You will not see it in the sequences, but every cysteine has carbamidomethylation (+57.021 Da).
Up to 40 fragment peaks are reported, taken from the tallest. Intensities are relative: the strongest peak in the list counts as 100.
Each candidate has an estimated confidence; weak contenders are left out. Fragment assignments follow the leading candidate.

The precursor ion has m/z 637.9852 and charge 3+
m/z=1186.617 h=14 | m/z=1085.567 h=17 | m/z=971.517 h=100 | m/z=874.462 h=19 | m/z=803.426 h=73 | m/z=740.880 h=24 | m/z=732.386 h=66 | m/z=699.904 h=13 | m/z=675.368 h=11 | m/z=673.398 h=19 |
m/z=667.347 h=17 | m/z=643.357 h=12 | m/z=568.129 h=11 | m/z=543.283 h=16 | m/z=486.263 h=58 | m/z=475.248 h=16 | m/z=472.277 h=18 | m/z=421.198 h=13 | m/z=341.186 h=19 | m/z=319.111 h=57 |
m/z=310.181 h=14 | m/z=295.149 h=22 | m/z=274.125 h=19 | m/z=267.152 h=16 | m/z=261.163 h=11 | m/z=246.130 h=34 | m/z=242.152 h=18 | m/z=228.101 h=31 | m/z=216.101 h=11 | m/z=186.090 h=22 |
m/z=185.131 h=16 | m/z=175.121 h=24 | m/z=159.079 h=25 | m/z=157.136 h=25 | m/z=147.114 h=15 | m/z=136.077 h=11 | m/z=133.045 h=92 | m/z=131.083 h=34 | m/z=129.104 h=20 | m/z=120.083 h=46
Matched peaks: 175.12 y1 +R, 475.25 y3 +YH, 675.37 y5 +SI, 732.39 y6 +G, 803.43 y7 +A, 874.46 y8 +A, 971.52 y9 +P, 486.26 y9 2+, 1085.57 y10 +N, 543.28 y10 2+, 1186.62 y11 +T, 667.35 y12 2+ +F, 740.88 y13 2+ +F, 159.08 b2 +SA, 319.11 b3 +C, 131.08 a2, 216.10 internal TN, 246.13 internal CL-CO, 261.16 internal LF, 267.15 internal FF-CO, 274.13 internal CL, 295.15 internal FF, 421.20 internal CLF, 120.08 immonium F, 133.05 immonium C(cam), 136.08 immonium Y
Rank 1: SACLFFTNPAAGSIYHR, confident, 99%
Matched intensity: 77%; Backbone bonds with an ion: 13 of 16; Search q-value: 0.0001; Protein: GNAT family N-acetyltransferase (RAK27_09925, A0AAW9JTX9); Position in protein: 229-245; Taxon: Carnobacterium maltaromaticum; Precursor neutral mass: 1910.934 Da; Order taken from the database: S1-A2, S13-I14, Y15-H16

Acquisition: Recorded for this sample: material: bacterial cells; medium: meat simulation medium; time: exponential growth phase. Digestion was done with trypsin. The peptide ions were fragmented by HCD; the mass spectrometer was Q Exactive HF-X.